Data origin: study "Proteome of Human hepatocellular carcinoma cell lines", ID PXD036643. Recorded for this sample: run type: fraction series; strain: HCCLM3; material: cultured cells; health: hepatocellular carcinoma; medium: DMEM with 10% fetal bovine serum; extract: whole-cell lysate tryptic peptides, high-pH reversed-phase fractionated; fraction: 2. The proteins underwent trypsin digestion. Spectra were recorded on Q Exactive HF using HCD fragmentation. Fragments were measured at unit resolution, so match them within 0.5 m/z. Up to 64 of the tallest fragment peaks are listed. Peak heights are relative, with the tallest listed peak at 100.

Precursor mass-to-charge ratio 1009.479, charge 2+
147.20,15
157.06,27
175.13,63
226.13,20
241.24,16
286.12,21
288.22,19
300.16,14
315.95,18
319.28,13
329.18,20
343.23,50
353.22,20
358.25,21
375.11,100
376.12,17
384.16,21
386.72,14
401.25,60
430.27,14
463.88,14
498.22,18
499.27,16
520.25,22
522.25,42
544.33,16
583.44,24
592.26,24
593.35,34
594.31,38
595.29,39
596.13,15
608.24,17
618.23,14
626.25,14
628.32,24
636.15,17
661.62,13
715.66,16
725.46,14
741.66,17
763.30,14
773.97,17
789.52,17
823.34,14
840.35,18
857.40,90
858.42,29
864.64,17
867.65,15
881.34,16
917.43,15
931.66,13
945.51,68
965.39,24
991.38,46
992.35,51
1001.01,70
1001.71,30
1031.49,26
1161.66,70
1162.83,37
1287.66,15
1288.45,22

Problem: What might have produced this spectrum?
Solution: REDNLNDSSQQLQDSLR (0.99)

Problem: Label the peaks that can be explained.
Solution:
157.06: y1-H2O
175.13: y1
286.12: b2
288.22: y2
358.25: y3-NH3
375.11: y3
376.12: y3 13C
384.16: b3-NH3
401.25: b3
498.22: b4-NH3
618.23: y5
628.32: b5
840.35: b7-NH3
857.40: b7
858.42: b7 13C
931.66: y16++
1031.49: b9
1161.66: y10
1162.83: y10 13C
1287.66: b11

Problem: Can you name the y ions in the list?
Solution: y1, y2, y3, y5, y10 and y16.

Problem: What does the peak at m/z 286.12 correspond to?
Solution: It is b2 at m/z 286.12: the first 2 residues (RE), charge 1+.